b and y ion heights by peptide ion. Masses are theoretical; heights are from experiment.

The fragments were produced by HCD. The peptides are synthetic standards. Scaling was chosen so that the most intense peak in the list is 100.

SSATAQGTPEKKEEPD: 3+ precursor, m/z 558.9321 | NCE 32
134.045	5	y1+
175.071	49	b2+
231.098	100	y2+
246.108	7	b3+
347.156	6	b4+
360.140	4	y3+
373.190	3	y6++
486.238	29	y8++
536.761	4	y9++
565.272	17	y10++
617.278	8	y5+
629.302	34	y11++
664.820	65	y12++
715.344	78	y13++
745.373	8	y6+
750.862	93	y14++
794.378	15	y15++
874.415	3	y7+
971.468	52	y8+
1072.516	8	y9+
1129.537	16	y10+

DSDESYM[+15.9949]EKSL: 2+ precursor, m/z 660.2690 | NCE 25
132.102	16	y1+
203.066	37	b2+
219.134	52	y2+
318.093	32	b3+
347.229	26	y3+
437.205	3	y7++
447.136	29	b4+
476.271	26	y4+
501.726	3	y8++
534.168	16	b5+
551.206	7	b9++
559.240	14	y9++
594.722	19	b10++
602.756	7	y10++
623.307	36	y5+
697.231	10	b6+
786.370	51	y6+
844.267	11	b7+
873.402	100	y7+
973.309	17	b8+
1002.445	35	y8+
1101.404	14	b9+
1117.472	41	y9+
1188.436	19	b10+

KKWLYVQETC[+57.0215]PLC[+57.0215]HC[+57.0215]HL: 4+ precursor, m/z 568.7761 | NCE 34
129.102	77	b2++
132.102	20	y1+
257.197	24	b2+
269.161	51	y2+
278.684	3	b4++
283.629	5	y4++
316.188	2	b7+++
360.216	13	b5++
363.644	8	y5++
366.154	2	y8+++
399.837	3	y9+++
409.750	12	b6++
420.186	6	y6++
429.191	43	y3+
443.277	13	b3+
468.713	100	y7++
473.779	5	b7++
518.560	2	y12+++
548.728	38	y8++
556.361	23	b4+
566.250	40	y4+
588.824	7	b9++
599.252	22	y9++
663.773	21	y10++
668.840	5	b10++
717.366	3	b11++
719.424	36	b5+
726.281	51	y5+
727.802	10	y11++
777.337	16	y12++
818.492	13	b6+
839.365	12	y6+
858.868	2	y13++
936.418	80	y7+
946.551	2	b7+
1096.448	8	y8+
1197.496	5	y9+